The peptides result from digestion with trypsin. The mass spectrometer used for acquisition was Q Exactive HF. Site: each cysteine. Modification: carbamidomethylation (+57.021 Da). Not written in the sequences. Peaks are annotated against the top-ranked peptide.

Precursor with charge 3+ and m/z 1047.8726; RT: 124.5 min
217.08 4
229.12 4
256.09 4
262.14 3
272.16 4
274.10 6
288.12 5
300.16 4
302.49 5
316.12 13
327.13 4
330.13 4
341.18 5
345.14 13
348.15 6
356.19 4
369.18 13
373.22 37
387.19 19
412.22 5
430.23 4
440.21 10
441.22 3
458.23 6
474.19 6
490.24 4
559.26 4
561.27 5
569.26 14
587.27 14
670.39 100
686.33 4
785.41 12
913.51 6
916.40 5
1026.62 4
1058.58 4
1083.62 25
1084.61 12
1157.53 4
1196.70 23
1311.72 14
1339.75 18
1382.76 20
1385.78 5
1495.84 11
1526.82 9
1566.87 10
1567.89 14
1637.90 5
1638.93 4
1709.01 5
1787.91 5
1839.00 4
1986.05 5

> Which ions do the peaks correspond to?
y3 +PTR at 373.22, y6 +PTV at 670.39, y7 +D at 785.41, y8 +K at 913.51, y10 +GL at 1083.62, y11 +I at 1196.70, y12 +D at 1311.72, y13 +A at 1382.76, y14 +L at 1495.84, y15 +A at 1566.87, y16 +A at 1637.90, b3 +LGT at 272.16, b4 +D at 387.19, b5 +A at 458.23, b6 +E at 587.27, b7 +V at 686.33, b9 +DD at 916.40, b12 +VAA at 1157.53, y3-NH3 at 356.19, b4-H2O at 369.18, b5-H2O at 440.21, b6-H2O at 569.26, a5 at 430.23, TD internal at 217.08, EV internal at 229.12, GTD-H2O internal at 256.09, GTD internal at 274.10, TDA internal at 288.12, AEV internal at 300.16, DAE internal at 316.12, VDD internal at 330.13, KDP internal at 341.18, GTDA internal at 345.14, AFE internal at 348.15

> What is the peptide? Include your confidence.
LGTDAEVDDVAAFEAAALADIGLKDPTVPTR (confidence 0.99)